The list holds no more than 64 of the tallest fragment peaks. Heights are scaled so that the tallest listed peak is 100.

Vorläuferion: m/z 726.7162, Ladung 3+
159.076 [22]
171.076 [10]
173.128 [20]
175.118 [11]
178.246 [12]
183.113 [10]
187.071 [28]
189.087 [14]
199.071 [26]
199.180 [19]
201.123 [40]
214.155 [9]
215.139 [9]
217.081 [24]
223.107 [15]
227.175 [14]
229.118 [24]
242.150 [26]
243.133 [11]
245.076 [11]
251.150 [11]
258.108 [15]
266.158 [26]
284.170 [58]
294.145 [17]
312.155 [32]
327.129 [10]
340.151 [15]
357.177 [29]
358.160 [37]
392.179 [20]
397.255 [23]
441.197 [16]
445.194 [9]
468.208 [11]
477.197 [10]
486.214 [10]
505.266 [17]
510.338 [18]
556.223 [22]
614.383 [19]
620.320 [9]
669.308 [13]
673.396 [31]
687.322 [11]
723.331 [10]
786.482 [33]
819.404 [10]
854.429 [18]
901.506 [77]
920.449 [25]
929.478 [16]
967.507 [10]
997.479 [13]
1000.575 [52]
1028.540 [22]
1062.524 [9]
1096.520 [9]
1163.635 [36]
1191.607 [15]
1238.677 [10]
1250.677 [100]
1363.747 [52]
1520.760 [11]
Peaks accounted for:
m/z 1250.68: y10+
m/z 901.51: y7+
m/z 284.17: y2+
m/z 1363.75: y11+
m/z 1000.58: y8+
m/z 201.12: int(SL)
m/z 358.16: int(LED)
m/z 1163.64: y9+
m/z 786.48: y6+
m/z 312.16: b3-H2O+
m/z 673.40: y5+
m/z 357.18: int(DLQ)
m/z 266.16: y2-H2O+
m/z 242.15: int(LQ)
m/z 199.07: b2-H2O+
m/z 229.12: int(DL)
m/z 217.08: b2+
m/z 397.26: y3+
m/z 556.22: b5-H2O+
m/z 173.13: int(SL-CO)
m/z 392.18: int(DLY)
m/z 199.18: int(LI-CO)
m/z 510.34: y4+
m/z 505.27: int(DLYL)
m/z 441.20: b4-H2O+
m/z 340.15: int(LED-H2O)
m/z 189.09: a2+
m/z 227.18: int(LI)
m/z 669.31: b6-H2O+
m/z 997.48: b9-H2O+
m/z 245.08: int(ED)
m/z 243.13: int(LE)
m/z 251.15: int(IH)
m/z 687.32: b6+
m/z 183.11: int(SL-H2O)
m/z 486.21: int(EDLQ)
m/z 214.16: int(LQ-CO)
m/z 215.14: int(LE-CO)
m/z 445.19: int(SLED)
Sequences that fit:
  ESLEDLQLSYVDLYLIHK (99%)
Molecular formula: C100H156N22O32; Calculated monoisotopic mass: 2177.1256 Da; Precursor mass error: +0.5 ppm; Explained intensity: 74%; Observed mass: 2177.127 Da

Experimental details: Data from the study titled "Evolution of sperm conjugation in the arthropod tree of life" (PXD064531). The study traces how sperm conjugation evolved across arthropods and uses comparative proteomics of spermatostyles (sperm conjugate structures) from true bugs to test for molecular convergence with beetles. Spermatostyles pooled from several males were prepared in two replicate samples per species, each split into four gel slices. Recorded for this sample: organism: Cuerna striata; material: spermatostyles (pooled from several males); extract: SDS-PAGE gel slice, in-gel tryptic digest; fraction: gel slice 4. The peptides result from digestion with trypsin. The experiment used Orbitrap Fusion Lumos as its mass spectrometer.